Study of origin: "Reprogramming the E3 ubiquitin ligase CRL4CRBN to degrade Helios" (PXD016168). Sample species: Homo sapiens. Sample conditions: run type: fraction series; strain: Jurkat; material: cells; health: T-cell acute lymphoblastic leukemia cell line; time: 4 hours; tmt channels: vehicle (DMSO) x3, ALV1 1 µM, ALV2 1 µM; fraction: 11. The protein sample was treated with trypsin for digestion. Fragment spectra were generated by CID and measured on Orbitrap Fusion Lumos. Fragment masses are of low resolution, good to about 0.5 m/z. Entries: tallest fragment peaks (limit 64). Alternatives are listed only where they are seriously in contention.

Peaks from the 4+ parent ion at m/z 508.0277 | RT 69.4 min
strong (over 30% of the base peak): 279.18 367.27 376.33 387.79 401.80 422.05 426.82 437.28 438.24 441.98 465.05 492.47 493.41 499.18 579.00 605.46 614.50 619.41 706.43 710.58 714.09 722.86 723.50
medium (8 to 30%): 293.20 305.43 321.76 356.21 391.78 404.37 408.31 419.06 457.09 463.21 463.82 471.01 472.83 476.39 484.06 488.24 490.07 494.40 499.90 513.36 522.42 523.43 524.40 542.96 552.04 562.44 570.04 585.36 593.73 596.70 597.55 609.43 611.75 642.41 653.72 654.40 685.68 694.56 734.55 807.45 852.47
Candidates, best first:
1. [TMT6plex]-HAFGC[Carbamidomethyl]ALVHTSGWK[TMT6plex] [0.99]
Elemental formula: C87[13C]8H143N23[15N]2O22S | Error: +2.3 ppm | Protein match: Zinc phosphodiesterase ELAC protein 2 (ELAC2, Q9BQ52) | Position in protein: 647-660 | Precursor neutral mass: 2028.082 Da
Peak assignments:
376.33 y1
562.44 y2
619.41 y3
706.43 y4
807.45 y5
472.83 y6^2+
522.42 y7^2+
579.00 y8^2+
614.50 y9^2+
694.56 y10^2+
722.86 y11^2+
367.27 b1
438.24 b2
585.36 b3
293.20 b3^2+
642.41 b4
321.76 b4^2+
401.80 b5^2+
437.28 b6^2+
611.75 b9^2+
734.55 b12^2+